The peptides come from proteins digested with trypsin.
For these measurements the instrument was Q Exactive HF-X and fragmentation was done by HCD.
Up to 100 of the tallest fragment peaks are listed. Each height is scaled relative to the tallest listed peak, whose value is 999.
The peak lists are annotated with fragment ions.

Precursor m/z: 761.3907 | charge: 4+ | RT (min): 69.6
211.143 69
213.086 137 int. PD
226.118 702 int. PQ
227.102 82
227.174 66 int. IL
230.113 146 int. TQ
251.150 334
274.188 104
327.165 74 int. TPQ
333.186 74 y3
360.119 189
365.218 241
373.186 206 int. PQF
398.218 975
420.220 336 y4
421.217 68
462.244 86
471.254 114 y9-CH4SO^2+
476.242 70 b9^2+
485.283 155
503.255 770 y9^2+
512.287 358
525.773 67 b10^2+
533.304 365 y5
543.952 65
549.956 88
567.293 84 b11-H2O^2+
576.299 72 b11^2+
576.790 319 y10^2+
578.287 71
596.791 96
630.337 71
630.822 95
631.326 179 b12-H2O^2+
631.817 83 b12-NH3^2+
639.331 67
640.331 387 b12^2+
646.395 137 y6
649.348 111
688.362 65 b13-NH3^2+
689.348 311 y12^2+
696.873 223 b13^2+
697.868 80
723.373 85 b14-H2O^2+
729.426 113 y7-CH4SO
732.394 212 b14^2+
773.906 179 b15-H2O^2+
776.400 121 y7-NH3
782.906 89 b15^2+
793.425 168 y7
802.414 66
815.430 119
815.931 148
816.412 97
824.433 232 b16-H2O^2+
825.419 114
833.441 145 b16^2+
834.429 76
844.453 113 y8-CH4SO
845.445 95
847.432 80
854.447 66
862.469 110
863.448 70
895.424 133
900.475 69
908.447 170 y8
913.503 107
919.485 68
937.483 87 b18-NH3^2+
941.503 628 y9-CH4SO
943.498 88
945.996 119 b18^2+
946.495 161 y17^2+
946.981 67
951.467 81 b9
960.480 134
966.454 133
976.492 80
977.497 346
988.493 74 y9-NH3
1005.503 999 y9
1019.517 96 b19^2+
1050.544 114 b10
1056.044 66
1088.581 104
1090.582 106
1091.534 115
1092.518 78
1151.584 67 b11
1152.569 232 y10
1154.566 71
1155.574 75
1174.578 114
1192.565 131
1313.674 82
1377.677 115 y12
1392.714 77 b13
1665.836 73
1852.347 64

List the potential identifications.
GTLKGHNGWVTQIATTPQFPDM(ox)ILSASR
Assignment confidence: near certain